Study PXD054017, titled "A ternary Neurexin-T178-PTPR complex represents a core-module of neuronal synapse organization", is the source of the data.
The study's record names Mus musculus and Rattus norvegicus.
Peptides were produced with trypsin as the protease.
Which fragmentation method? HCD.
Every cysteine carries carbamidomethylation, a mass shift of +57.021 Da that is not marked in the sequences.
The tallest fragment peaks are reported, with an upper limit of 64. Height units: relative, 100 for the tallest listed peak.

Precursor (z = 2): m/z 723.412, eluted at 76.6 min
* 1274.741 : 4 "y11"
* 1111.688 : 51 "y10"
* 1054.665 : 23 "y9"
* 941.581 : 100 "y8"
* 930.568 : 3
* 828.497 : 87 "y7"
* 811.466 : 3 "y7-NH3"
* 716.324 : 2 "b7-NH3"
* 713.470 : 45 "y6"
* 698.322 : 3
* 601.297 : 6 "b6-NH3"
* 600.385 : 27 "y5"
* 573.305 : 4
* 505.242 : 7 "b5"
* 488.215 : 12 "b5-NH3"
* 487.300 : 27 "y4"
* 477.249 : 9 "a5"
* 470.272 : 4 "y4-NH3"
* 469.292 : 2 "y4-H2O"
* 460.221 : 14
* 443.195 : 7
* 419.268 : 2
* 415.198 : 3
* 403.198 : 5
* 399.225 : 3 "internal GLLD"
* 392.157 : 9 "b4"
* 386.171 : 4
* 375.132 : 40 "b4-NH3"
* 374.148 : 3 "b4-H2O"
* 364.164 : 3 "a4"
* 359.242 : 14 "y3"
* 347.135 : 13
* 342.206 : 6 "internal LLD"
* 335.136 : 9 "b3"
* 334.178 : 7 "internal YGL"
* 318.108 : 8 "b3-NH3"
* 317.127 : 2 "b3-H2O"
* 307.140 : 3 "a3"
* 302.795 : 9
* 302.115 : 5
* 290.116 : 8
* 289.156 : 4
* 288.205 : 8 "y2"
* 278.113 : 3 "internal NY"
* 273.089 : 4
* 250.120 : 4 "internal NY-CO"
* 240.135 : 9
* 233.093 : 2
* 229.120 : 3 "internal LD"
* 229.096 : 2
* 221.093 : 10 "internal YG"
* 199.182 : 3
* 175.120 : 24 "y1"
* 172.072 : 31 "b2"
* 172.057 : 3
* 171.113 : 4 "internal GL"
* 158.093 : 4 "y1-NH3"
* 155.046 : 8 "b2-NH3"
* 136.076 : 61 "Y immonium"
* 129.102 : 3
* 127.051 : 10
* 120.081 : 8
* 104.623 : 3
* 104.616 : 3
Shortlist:
#1 GNYGLLDLIQALR (prob. 99%)
Formula: C65H108N18O19
Intensity explained: 83%
Cleavages seen: 11 of 12
Precursor neutral mass: 1444.809 Da
Residues whose order the peaks leave open: G1-N2